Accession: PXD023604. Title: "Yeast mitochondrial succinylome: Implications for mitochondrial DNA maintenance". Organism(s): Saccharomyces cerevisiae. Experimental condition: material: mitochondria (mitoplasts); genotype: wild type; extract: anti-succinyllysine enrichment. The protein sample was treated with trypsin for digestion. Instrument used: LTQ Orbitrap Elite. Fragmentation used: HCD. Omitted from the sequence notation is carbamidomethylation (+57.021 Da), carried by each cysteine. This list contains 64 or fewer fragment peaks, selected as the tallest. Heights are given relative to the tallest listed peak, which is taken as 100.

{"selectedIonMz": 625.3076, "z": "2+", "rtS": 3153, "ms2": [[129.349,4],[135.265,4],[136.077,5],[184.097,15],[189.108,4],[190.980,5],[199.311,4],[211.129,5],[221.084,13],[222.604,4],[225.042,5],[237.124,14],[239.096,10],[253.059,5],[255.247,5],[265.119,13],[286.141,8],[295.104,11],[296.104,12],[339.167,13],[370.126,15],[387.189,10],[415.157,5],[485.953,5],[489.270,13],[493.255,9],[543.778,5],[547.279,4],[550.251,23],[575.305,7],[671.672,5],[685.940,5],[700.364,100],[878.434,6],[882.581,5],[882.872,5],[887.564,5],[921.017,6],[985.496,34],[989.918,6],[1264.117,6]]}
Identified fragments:
ion	m/z
y5	489.270
y7	700.364
y9	985.496
y9^2	493.255
y10^2	543.778
b2	265.119
b4	550.251
a2	237.124
GK(+100.02) internal	286.141
TGK(+100.02) internal	387.189
Y immonium	136.077
Best hit: YTGK(+100.02)PNPSTGK
Match confidence: 90%
Chemical formula: C54H84N14O20 | Calculated mass: 1248.5986 Da | Error: +1.6 ppm | Explained intensity: 54% | Backbone bonds with an ion: 4 of 10 | Species: Saccharomyces cerevisiae | Neutral mass: 1248.601 Da | Residues the ladder does not order: G3-K4, P5-N6, P7-K11